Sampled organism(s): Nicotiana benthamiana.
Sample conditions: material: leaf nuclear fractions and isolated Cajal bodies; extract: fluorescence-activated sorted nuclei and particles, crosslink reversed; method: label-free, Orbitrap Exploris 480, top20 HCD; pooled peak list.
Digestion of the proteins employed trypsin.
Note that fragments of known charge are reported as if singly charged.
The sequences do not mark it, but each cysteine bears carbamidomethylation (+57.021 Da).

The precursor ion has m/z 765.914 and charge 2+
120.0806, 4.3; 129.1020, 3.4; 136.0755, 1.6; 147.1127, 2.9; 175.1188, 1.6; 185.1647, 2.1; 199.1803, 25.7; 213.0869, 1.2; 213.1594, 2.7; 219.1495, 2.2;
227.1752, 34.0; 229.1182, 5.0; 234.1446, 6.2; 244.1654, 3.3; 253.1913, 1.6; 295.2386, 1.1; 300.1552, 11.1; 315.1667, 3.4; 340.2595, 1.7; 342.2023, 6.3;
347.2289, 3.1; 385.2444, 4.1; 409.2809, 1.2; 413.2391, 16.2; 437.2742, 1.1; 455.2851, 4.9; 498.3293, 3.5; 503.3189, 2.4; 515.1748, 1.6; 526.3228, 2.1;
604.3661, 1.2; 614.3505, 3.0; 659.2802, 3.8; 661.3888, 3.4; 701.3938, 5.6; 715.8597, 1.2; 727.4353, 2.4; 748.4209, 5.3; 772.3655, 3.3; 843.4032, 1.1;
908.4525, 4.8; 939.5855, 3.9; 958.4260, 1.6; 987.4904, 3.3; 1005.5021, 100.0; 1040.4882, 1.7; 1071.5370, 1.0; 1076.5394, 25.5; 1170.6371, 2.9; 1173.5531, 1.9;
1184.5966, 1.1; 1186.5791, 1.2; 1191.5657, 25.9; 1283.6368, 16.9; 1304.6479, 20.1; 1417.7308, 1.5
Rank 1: ILLDAPCSGTGVISK
Est. probability: 0.99
Alternative assignments: nothing close
Mods: only the fixed ones | Formula: C66H115N17O22S | Calculated monoisotopic mass: 1529.8123 Da | Matched intensity: 82% | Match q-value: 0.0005 | Observed mass: 1529.813 Da | Order not fixed by the main ion series: G11-V12
Ions assigned: y1 at 147.1127 | y2 at 234.1446 | y3 at 347.2289 | y5 at 503.3189 | y6 at 604.3661 | y7 at 661.3888 | y8 at 748.4209 | y9 at 908.4525 | y10 at 1005.5021 | y11 at 1076.5394 | y12 at 1191.5657 | y13 at 1304.6479 | y14 at 1417.7308 | b2 at 227.1752 | b3 at 340.2595 | b4 at 455.2851 | b5 at 526.3228 | b12 at 1184.5966 | y1-H2O at 129.1020 | y10-H2O at 987.4904 | y12-H2O at 1173.5531 | b4-H2O at 437.2742 | a2 at 199.1803 | a5 at 498.3293 | int. VI-CO at 185.1647 | int. VI at 213.1594 | int. LD at 229.1182 | int. LDA at 300.1552 | int. GTGV at 315.1667 | int. LLD at 342.2023 | int. LLDA at 413.2391